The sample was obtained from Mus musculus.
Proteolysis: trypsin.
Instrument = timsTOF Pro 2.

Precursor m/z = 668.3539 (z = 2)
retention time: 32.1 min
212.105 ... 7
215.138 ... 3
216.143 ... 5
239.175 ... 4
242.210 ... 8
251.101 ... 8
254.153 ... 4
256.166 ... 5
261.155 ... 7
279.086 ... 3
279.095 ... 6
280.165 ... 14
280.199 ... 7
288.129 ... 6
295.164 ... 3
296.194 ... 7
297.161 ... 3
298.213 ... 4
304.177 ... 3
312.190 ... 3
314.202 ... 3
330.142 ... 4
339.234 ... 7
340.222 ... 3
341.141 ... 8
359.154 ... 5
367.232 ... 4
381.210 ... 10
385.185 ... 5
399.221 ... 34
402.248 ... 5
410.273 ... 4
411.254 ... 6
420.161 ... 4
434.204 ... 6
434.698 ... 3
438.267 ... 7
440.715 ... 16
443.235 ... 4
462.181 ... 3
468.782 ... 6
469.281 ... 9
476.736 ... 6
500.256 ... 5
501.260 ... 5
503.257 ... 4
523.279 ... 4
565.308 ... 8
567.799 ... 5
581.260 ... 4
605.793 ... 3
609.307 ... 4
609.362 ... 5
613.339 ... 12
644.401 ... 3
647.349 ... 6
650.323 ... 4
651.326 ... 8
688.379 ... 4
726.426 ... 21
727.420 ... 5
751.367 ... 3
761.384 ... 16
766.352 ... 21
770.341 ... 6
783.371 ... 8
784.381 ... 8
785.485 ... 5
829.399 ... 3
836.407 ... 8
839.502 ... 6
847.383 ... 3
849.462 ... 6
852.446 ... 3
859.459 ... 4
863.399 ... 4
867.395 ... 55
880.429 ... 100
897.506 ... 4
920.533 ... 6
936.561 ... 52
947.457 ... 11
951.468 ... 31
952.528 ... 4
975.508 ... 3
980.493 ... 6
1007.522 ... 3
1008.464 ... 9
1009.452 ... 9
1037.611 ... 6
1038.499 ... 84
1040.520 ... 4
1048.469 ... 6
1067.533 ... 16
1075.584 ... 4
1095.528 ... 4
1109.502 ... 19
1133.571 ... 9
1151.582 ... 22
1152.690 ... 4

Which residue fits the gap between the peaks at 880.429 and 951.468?
Here the gap is 71.039, a match for alanine (A) with its residue mass of 71.037.

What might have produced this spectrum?
ALLSAPW(diox)YLNR (prob. 0.90)

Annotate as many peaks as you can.
y_6+ 880.43, y_8+ 1038.50, y_7+ 951.47, y_9+ 1151.58, y_5-NH3+ 766.35, y_6++ 440.72, y_9-H2O+ 1133.57, y_4+ 565.31, y_5+ 783.37, b_5-H2O+ 438.27, b_3-H2O+ 280.20, y_3+ 402.25, b_4-H2O+ 367.23, b_3+ 298.21, y_6-NH3+ 863.40